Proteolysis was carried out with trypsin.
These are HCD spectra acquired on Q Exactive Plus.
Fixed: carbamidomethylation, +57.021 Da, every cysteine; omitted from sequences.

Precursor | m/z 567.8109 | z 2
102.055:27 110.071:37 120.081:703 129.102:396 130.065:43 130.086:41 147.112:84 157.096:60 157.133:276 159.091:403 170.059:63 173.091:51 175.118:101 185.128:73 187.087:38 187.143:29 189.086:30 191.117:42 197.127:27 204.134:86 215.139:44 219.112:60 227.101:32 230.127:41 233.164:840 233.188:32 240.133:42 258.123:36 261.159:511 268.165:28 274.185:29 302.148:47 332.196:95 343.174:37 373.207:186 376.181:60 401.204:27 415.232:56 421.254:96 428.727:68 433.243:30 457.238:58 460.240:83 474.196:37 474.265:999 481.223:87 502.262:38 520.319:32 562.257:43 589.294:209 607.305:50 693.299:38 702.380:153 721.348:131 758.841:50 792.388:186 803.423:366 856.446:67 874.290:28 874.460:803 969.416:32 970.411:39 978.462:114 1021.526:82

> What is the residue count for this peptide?
Length: 10 residues.

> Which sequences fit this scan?
LFATLDPTTR (99%)

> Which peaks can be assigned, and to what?
474.265: y4
233.164: a2
874.460: y8
120.081: imm. F
261.159: b2
803.423: y7
589.294: y5
702.380: y6
175.118: y1
332.196: b3
1021.526: y9
428.727: y8-H2O^2+
856.446: y8-H2O
219.112: internal-FA
457.238: y4-NH3
415.232: b4-H2O
173.091: internal-AT
215.139: internal-TL
191.117: internal-FA-CO
502.262: y9-H2O^2+
343.174: y6-NH3^2+
433.243: b4
187.143: internal-TL-CO
197.127: internal-TL-H2O
401.204: internal-ATLD

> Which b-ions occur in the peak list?
b2, b3 and b4.

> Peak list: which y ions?
y1, y4, y5, y6, y7, y8 and y9.